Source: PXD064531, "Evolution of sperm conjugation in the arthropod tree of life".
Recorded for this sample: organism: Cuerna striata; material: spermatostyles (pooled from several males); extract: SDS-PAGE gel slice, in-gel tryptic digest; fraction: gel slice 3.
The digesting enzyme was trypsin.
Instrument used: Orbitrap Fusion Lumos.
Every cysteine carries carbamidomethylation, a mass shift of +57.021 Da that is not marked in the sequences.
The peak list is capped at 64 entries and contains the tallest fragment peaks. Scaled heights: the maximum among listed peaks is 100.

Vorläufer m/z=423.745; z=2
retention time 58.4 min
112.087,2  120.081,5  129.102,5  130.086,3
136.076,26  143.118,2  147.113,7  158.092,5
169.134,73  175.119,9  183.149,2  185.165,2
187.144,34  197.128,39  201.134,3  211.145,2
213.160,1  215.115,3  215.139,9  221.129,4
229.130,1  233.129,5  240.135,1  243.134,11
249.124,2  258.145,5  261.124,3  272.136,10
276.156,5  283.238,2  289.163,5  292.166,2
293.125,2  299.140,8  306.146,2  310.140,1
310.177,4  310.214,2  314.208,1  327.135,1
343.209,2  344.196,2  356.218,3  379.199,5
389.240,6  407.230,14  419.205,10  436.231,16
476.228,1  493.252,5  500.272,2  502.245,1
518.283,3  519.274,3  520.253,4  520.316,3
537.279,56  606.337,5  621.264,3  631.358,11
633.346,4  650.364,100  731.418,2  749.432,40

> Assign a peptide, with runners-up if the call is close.
#1 PVITFGGR (very strong)

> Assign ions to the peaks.
650.36 y6 | 169.13 a2 | 537.28 y5 | 749.43 y7 | 197.13 b2 | 187.14 internal IT-CO | 436.23 y4 | 419.21 y4-NH3 | 272.14 y3-NH3 | 215.14 internal IT | 175.12 y1 | 289.16 y3 | 158.09 y1-NH3 | 120.08 immonium F | 520.25 y5-NH3 | 221.13 internal TF-CO | 215.12 y2-NH3 | 519.27 y5-H2O | 249.12 internal TF | 185.17 internal VI-CO | 310.21 b3 | 112.09 immonium R-NH3 | 731.42 y7-H2O | 306.15 internal TFG | 213.16 internal VI | 314.21 internal VIT

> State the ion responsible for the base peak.
What appears at m/z 650.364 is y6, namely the last 6 residues (ITFGGR), charge 1+.

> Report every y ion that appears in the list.
y1, y3, y4, y5, y6 and y7.

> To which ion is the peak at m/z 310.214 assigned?
You are looking at b3 at m/z 310.214, which corresponds to the first 3 residues (PVI), charge 1+.

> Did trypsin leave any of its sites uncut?
Missed cleavages: none.